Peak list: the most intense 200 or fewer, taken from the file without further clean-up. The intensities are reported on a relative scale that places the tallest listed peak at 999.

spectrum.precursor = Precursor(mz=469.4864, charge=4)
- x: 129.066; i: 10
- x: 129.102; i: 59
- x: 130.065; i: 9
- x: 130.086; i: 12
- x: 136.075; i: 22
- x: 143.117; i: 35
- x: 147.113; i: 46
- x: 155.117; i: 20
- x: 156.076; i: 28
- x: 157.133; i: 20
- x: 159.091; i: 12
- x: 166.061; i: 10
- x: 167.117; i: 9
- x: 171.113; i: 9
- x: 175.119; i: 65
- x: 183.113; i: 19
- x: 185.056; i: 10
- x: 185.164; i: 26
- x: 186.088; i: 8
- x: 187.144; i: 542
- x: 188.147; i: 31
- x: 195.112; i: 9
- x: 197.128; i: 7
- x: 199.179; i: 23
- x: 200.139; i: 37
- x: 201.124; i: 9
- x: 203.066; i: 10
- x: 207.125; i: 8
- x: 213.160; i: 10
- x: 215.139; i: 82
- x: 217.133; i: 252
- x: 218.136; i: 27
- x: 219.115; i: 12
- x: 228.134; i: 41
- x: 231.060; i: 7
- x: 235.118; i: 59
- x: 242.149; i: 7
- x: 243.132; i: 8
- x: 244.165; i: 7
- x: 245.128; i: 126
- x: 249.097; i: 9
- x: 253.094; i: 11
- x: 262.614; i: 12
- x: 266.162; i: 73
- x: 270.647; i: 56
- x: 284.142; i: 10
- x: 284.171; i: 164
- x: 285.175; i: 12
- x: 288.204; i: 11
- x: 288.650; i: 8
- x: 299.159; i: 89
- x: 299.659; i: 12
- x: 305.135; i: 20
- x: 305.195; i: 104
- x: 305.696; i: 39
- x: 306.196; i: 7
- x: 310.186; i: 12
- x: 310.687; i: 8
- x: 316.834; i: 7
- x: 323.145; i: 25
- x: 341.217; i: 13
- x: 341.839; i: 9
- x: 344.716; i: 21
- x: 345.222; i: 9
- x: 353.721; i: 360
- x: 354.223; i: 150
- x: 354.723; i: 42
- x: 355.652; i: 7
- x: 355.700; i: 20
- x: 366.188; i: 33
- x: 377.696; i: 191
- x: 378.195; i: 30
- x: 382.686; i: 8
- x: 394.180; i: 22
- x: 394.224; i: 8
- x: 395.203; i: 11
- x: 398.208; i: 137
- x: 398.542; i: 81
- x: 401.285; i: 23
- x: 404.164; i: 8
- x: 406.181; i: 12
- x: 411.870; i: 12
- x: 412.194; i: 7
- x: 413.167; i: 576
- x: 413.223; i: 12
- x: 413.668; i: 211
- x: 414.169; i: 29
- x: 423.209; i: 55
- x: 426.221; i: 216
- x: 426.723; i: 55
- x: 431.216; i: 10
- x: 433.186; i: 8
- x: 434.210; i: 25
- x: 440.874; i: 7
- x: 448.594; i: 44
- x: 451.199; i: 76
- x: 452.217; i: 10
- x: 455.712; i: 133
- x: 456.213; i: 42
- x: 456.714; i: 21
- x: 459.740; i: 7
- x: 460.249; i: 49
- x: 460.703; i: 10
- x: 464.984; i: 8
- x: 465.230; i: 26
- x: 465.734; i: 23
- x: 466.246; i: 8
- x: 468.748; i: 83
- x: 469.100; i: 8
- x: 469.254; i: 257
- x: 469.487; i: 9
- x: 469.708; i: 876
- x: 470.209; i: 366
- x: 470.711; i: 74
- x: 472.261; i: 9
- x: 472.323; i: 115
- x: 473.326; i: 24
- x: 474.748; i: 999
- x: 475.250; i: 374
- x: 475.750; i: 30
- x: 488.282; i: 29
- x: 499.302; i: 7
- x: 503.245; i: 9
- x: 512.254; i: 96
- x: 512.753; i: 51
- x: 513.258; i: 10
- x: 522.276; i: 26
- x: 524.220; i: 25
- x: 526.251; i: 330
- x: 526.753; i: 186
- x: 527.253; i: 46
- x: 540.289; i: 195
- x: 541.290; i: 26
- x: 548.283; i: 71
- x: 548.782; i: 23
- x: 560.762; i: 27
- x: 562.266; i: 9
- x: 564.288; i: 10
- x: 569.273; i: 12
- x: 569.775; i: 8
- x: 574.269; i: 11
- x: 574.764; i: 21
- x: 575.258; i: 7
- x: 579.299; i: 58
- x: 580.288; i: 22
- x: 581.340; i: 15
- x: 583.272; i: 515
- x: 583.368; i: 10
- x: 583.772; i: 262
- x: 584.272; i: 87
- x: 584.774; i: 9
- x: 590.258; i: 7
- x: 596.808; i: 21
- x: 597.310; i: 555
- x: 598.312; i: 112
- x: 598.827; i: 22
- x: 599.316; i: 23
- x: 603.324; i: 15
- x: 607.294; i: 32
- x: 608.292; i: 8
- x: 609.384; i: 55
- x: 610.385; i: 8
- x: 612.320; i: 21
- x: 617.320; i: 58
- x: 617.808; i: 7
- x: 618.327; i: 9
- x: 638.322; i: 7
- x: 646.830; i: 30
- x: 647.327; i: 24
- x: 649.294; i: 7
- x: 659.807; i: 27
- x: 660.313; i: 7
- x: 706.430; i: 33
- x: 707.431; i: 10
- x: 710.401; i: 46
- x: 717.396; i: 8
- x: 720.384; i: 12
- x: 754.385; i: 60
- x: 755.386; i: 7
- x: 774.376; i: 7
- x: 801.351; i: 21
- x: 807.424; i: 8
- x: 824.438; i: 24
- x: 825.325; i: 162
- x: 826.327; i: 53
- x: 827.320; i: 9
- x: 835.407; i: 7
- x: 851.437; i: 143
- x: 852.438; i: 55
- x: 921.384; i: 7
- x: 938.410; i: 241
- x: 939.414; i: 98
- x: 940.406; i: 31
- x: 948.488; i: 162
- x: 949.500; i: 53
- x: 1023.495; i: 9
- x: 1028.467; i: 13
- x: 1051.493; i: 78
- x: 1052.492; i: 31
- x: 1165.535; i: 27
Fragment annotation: y1 147.113, y2 284.171, y5 540.289, y5²⁺ 270.647, y6 597.310, y6²⁺ 299.159, y7 710.401, y7²⁺ 355.700, y8 824.438, b2 253.094, b4 524.220, b4²⁺ 262.614, b5²⁺ 355.652, b6 825.325, b6²⁺ 413.167, b7 938.410, b8 1051.493, b8²⁺ 526.251, b9 1165.535, b9²⁺ 583.272, y1-H2O 129.102, y1-NH3 130.086, y2-H2O 266.162, y3-NH3 395.203, y6-NH3 580.288, b6-H2O²⁺ 404.164, b7-NH3 921.384, b7-H2O²⁺ 460.703, b9-H2O²⁺ 574.269, b9-NH3²⁺ 574.764, b11-NH3²⁺ 659.807, a8 1023.495, prec-H2O⁴⁺ 464.984, prec-NH3⁴⁺ 465.230, prec⁴⁺ 469.487, internal GAG 186.088, internal IGA 242.149, internal GQH 323.145, internal LIN 341.217, internal AGQH 394.180, imm W 159.091, y2 M+1 285.175, y6²⁺ M+1 299.659, b6²⁺ M+1 413.668, b6²⁺ M+2 414.169, b8²⁺ M+1 526.753, b8²⁺ M+2 527.253, y5 M+1 541.290, b9²⁺ M+1 583.772, b9²⁺ M+2 584.272, b9²⁺ M+3 584.774, y6 M+1 598.312, y6 M+2 599.316, b11-NH3²⁺ M+1 660.313, b6 M+1 826.327, b7 M+1 939.414, b8 M+1 1052.492
ID: HDRDWDLINIGAGQHK (99%)
Modified residues: none
Elemental formula: C81H123N27O25
Explained intensity: 36%
Bonds covered: 11 of 15
Protein match: Glycosyl transferase, family 25 (Pden_2757, A1B5P7)
Position in protein: 124-139
Organism: Paracoccus denitrificans
Precursor neutral mass: 1873.916 Da
Stretches of unproven order: H1-D2, R3-D4, A12-Q14
Looks chimeric with: TLPFPPHEEIAR, 3+, precursor 469.59. Ions: y1 175.119, b2 215.139, y4 488.282, y5 617.320, y6 754.385, y7 851.437, y8 948.488

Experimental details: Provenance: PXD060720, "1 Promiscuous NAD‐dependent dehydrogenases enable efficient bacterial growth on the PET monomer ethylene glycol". The sample is from Paracoccus denitrificans SD1. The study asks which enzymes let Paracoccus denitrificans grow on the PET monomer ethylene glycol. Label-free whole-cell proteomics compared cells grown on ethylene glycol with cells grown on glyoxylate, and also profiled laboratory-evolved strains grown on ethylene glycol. Sample conditions: material: cells. Proteins were digested with trypsin. Which instrument and fragmentation? Orbitrap Exploris 480 and HCD.